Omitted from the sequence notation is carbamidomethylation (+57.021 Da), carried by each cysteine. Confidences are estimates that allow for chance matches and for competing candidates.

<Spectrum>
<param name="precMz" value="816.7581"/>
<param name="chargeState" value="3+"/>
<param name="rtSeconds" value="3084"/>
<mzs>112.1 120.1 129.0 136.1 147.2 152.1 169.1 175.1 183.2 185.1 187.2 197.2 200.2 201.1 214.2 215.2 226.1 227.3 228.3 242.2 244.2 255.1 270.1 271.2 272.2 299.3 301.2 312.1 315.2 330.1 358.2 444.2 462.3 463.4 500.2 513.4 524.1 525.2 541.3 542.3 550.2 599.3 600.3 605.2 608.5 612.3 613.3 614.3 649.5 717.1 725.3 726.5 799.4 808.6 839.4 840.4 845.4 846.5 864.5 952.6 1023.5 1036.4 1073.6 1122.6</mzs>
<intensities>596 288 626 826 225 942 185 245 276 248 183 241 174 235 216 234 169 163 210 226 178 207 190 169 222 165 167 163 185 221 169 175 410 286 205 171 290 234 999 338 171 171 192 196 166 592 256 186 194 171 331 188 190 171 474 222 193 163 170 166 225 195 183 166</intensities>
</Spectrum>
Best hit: EALM[+15.9949]GVM[+15.9949]GDKYVVALNLAPATPR 0.99
Modified residues: oxidation on M4 and oxidation on M7 | Theoretical neutral mass: 2447.2553 Da | Share of listed intensity explained: 37% | Cleavages seen: 12 of 22 | From protein: Protein translocase subunit SecD (secD, P0AG91) | Position in protein: 89-111 | Species: Escherichia coli | Residues whose order the peaks leave open: E1-A2, L3-V12
What each peak is: Imm-Y = 136.1; y1 = 175.1; y3++ = 187.2; b2 = 201.1; y2-NH3 = 255.1; y2 = 272.2; y4 = 444.2; y5 = 541.3; y5 M+1 = 542.3; b6-H2O = 599.3; y6 = 612.3; y6 M+1 = 613.3; y7 = 725.3; y7 M+1 = 726.5; y8 = 839.4; y8 M+1 = 840.4; y9 = 952.6; y10 = 1023.5; y11 = 1122.6

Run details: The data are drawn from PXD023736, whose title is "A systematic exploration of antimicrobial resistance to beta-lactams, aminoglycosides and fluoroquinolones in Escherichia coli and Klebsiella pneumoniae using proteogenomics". Sample source (organism): Escherichia coli. Sample details: material: cell pellet; medium: Mueller-Hinton II broth; time: overnight culture. Enzymatic digestion was performed using trypsin. Spectra were acquired by HCD fragmentation; the instrument was Orbitrap Fusion Lumos. Fragment tolerance: 0.5 m/z.